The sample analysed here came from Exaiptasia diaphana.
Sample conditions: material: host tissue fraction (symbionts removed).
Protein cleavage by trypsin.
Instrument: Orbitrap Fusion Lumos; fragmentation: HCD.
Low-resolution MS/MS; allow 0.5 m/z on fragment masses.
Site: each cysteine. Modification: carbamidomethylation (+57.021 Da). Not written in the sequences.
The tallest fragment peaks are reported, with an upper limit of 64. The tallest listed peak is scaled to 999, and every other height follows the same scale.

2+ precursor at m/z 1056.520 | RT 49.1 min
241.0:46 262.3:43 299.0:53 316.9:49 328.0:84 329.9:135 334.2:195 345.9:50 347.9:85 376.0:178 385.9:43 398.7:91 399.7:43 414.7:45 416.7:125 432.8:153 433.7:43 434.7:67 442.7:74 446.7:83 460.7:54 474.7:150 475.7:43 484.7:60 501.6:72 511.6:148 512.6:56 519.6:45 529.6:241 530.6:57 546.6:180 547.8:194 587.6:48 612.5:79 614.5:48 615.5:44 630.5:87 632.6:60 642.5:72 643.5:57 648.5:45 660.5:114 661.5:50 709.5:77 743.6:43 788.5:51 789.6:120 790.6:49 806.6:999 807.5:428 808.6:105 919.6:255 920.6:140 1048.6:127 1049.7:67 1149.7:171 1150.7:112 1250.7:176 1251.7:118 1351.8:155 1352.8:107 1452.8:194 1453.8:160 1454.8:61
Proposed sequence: ISDSGSITTTTELPYNVGEK
Probability: 99%
Chemical formula: C90H146N22O36
Theoretical neutral mass: 2111.0270 Da
Matched intensity: 52%
Cleavages seen: 8 of 19
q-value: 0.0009
Protein match: Uncharacterized protein (A0A913X7I8)
Neutral mass: 2111.025 Da
Order taken from the database: I1-I7, Y15-K20
Fragment ions: 806.6 y7+ | 807.5 y7+ iso1 | 919.6 y8+ | 1452.8 y13+ | 1250.7 y11+ | 1149.7 y10+ | 1453.8 y13+ iso1 | 1351.8 y12+ | 920.6 y8+ iso1 | 1048.6 y9+ | 789.6 y7-NH3+ | 1251.7 y11+ iso1 | 660.5 b7+ | 1150.7 y10+ iso1 | 1352.8 y12+ iso1 | 709.5 y6+ | 642.5 b7-H2O+ | 1049.7 y9+ iso1 | 632.6 a7+ | 788.5 y7-H2O+ | 661.5 b7+ iso1 | 790.6 y7-NH3+ iso1 | 743.6 b8-H2O+